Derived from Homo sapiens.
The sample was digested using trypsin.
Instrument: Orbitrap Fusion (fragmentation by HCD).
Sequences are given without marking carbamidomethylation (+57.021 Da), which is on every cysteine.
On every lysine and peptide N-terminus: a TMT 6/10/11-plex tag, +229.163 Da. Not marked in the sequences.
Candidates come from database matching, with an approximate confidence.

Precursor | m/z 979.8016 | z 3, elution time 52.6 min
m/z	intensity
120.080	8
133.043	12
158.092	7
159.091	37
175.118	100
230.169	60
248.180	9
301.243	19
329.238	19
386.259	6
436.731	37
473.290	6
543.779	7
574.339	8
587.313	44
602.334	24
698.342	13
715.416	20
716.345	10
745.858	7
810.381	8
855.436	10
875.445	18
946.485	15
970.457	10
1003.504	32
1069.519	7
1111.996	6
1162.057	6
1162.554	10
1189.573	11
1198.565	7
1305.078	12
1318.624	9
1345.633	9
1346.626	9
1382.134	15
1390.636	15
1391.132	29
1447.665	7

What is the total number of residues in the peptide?
23 amino acid residues.

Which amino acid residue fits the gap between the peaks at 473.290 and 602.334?
Spacing 129.044 -> glutamate (E), residue mass 129.043.

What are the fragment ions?
imm(F) at 120.080, imm(C(cam)) at 133.043, y1-NH3+ at 158.092, imm(W) at 159.091, y1+ at 175.118, intact tag at 230.169, a1+ at 301.243, b1+ at 329.238, b2+ at 386.259, y7++ at 436.731, b3+ at 473.290, y9++ at 543.779, a4+ at 574.339, y5+ at 587.313, b4+ at 602.334, y6-H2O+ at 698.342, b5+ at 715.416, y12++ at 745.858, y13++ at 810.381, y7-NH3+ at 855.436, b6+ at 875.445, b7+ at 946.485, y8-NH3+ at 970.457, b8+ at 1003.504, y9-NH3+ at 1069.519, y18++ at 1111.996, b9+ at 1189.573, y10-NH3+ at 1198.565, y22++ at 1305.078, b10+ at 1318.624, y11-NH3+ at 1345.633, y11-NH3+ 13C at 1346.626, b22++ at 1382.134, b11+ at 1447.665

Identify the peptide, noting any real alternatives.
VGSELCAGWEEQFEVDREPSLDR (prob. 99%)

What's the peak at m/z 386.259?
The signal at m/z 386.259 is annotated b2+: the first 2 residues (VG), charge 1+.